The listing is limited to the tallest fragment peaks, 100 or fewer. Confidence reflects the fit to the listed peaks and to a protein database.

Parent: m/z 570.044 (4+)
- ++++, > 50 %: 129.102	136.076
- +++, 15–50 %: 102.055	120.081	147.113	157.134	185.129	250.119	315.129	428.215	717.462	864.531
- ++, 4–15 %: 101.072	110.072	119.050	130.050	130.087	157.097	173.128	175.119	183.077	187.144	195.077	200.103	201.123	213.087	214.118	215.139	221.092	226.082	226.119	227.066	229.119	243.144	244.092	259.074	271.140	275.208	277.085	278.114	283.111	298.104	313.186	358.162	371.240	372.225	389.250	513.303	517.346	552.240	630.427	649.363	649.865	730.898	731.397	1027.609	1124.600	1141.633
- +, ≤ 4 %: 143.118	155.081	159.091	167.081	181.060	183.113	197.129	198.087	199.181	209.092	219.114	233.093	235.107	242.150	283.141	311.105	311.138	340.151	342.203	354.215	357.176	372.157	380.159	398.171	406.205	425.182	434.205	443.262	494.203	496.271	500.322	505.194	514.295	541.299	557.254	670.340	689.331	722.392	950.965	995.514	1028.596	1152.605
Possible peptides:
  IAQDLEM(ox)YGVNYFSIKNKK 0.99
Modifications: oxidation on M7
Calculated mass: 2276.1511 Da
Explained intensity: 82%
Cleavages seen: 16 of 18
Protein's organism: Homo sapiens
Order not fixed by the main ion series: I1-A2, G9-V10
Fragment ions:
147.11  y1
275.21  y2
389.25  y3
517.35  y4
630.43  y5
717.46  y6
864.53  y7
514.30  y8++
1141.63  y9
649.36  y11++
730.90  y12++
185.13  b2
313.19  b3
428.22  b4
541.30  b5
670.34  b6
129.10  y1-H2O
130.09  y1-NH3
371.24  y3-H2O
372.23  y3-NH3
500.32  y4-NH3
1124.60  y9-NH3
722.39  y12-NH3++
157.13  a2
513.30  a5
157.10  int. GV
173.13  int. SI-CO
183.11  int. SI-H2O
200.10  int. AQ
201.12  int. SI
214.12  int. VN
221.09  int. YG
229.12  int. DL
235.11  int. FS
243.14  int. KN
244.09  int. QD
250.12  int. NY-CO
259.07  int. EM(ox)-H2O
271.14  int. GVN
277.09  int. EM(ox)
278.11  int. NY
283.11  int. M(ox)Y-CO
311.11  int. M(ox)Y
311.14  int. YF
315.13  int. AQD
340.15  int. DLE-H2O
357.18  int. QDL
358.16  int. DLE
380.16  int. YFS-H2O
398.17  int. YFS
425.18  int. NYF
434.21  int. YGVN
443.26  int. SIKN
505.19  int. DLEM(ox)
101.07  immonium Q
102.06  immonium E
120.08  immonium F
136.08  immonium Y
649.87  y11++ isotope
731.40  y12++ isotope

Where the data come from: The sample derives from Homo sapiens. Cytoplasmic protein fraction of PBMCs, tryptic digestion, shotgun LC-MS/MS on a Q Exactive. Sample conditions: material: peripheral blood mononuclear cells; treatment: inflammatory stimulation; extract: cytoplasmic protein fraction; method: Q Exactive, shotgun LC-MS/MS. Protease used: trypsin. Fragmentation mode: HCD.